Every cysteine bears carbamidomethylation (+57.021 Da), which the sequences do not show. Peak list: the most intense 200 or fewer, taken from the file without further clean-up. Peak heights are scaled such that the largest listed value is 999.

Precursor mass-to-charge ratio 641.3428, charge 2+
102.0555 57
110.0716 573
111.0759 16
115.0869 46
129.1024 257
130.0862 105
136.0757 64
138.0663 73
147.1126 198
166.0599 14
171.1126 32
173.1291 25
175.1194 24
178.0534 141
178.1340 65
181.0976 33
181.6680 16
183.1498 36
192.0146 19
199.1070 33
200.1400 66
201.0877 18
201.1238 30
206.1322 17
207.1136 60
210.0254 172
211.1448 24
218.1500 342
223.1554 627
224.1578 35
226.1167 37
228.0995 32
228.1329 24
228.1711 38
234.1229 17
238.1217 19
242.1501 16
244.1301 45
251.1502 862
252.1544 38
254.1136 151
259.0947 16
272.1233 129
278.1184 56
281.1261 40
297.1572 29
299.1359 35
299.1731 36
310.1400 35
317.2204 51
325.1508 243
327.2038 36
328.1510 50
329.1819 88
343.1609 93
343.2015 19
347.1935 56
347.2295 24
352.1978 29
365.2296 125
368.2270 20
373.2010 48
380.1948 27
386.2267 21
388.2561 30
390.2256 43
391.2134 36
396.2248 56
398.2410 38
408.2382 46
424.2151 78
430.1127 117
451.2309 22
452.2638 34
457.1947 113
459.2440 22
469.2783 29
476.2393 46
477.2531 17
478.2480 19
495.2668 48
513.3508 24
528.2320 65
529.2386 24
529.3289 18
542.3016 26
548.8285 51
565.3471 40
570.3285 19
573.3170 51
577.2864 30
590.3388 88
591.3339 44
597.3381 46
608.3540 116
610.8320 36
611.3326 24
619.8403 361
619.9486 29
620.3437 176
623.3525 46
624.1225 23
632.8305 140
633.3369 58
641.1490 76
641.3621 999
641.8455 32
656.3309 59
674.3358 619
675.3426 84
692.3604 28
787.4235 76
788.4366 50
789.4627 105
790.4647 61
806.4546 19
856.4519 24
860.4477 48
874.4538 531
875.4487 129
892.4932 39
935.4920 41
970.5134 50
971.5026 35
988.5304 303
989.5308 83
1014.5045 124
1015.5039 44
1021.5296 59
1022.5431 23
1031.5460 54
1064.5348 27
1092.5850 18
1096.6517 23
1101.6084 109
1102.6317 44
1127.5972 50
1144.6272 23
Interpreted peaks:
y1	147.11
y2	218.15
y3	347.19
y4	476.24
y5	577.29
y6	674.34
y7	787.42
y8	874.45
y9	1031.55
y10	1144.63
b2	251.15
b3	408.24
b4	495.27
b5	608.35
b7	806.45
b8	935.49
b9	1064.53
y1-18	129.10
y1-17	130.09
y2-18	200.14
y2-17	201.12
y3-18	329.18
y6-18	656.33
y8-18	856.45
y9-17	1014.50
y10-17	1127.60
b3-18	390.23
b3-17	391.21
b4-18	477.25
b4-17	478.25
b5-18	590.34
b5-17	591.33
b7-18	788.44
b8-18^2	459.24
a2	223.16
p-17^2	632.83
PT-28 internal	171.11
PT-18 internal	181.10
IP-28 internal	183.15
PT internal	199.11
EA internal	201.09
IP internal	211.14
EE internal	259.09
PTE-18 internal	310.14
PTE internal	328.15
PTEE internal	457.19
PTEEA internal	528.23
imm E	102.06
imm H	110.07
imm H iso1	111.08
a2 iso1	224.16
b2 iso1	252.15
PTEEA internal iso1	529.24
p-17^2 iso1	633.34
y6 iso1	675.34
y9-17 iso1	1015.50
Assignment: HLR[Deamidated]SIPTEEAK (90%)
Modifications: citrullination on R3
Monoisotopic mass: 1280.6725 Da
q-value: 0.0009
Observed mass: 1280.671 Da

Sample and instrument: Cleavage enzyme: trypsin. Mass spectrometer: Q Exactive. Fragmentation method: HCD.